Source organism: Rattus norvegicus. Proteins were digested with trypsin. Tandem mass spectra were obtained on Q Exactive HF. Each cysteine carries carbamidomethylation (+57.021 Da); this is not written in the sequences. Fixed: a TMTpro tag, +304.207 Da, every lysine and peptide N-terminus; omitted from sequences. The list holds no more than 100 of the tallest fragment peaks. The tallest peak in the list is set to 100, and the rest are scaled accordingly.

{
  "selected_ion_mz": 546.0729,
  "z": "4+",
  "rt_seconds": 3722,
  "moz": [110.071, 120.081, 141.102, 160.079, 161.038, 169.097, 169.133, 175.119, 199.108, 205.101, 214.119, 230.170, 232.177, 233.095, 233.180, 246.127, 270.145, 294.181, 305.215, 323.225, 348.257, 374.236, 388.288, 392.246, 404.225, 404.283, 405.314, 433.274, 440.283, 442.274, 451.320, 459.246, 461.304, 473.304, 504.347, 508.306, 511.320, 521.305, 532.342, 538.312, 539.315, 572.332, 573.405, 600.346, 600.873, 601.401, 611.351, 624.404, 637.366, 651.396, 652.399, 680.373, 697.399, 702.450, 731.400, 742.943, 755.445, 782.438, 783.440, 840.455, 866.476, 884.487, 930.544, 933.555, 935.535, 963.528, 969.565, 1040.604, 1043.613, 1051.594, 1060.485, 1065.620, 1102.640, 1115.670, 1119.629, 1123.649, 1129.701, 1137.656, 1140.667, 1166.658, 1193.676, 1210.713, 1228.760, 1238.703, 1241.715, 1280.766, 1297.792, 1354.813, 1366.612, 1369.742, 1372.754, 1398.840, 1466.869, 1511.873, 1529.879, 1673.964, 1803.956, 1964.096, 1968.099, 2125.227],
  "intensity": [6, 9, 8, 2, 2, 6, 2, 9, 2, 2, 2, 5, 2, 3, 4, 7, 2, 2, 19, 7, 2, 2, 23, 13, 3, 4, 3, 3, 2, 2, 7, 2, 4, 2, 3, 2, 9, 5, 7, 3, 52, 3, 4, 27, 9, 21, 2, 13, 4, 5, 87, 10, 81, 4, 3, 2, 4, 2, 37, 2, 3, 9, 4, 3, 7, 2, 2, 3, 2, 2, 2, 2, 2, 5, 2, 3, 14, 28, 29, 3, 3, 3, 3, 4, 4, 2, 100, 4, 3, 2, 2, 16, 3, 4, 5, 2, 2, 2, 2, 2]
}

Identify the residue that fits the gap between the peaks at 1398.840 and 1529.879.
A difference of 131.039 is observed; it matches methionine (M), residue mass 131.040.

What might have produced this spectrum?
1) SFLMTPAKPPVTQR, 0.99

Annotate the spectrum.
120.08 [Imm-F], 141.10 [int PA-CO], 169.10 [int PA], 175.12 [y1], 199.11 [int TP], 205.10 [int MT-CO], 233.10 [int MT], 270.15 [int TPA], 294.18 [int PPV], 305.22 [intact tag], 392.25 [b1], 404.23 [y3], 504.35 [int AK], 511.32 [a2], 521.31 [b2-H2O], 539.32 [b2], 600.35 [y5], 600.87 [y8²⁺], 601.40 [int PAK], 624.40 [a3], 652.40 [b3], 680.37 [y6-NH3], 697.40 [y6], 702.45 [int TPAK], 742.94 [b8²⁺], 755.45 [a4], 783.44 [b4], 866.48 [b5-H2O], 884.49 [b5], 963.53 [b6-H2O], 1129.70 [y7], 1280.77 [y9-NH3], 1297.79 [y9], 1398.84 [y10], 1466.87 [b8-H2O], 1511.87 [y11-H2O], 1529.88 [y11]

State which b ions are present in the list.
b1, b2, b3, b4, b5 and b8.

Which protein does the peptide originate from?
CRACD like (Cracdl, A0A8I6AQQ3), residues 1078 to 1091 (not unique: other genes encoding it, 1).

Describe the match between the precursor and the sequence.
theoretical_mz=546.0732; error=-0.5 ppm.

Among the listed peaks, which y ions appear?
y1, y3, y5, y6, y7, y8, y9, y10 and y11.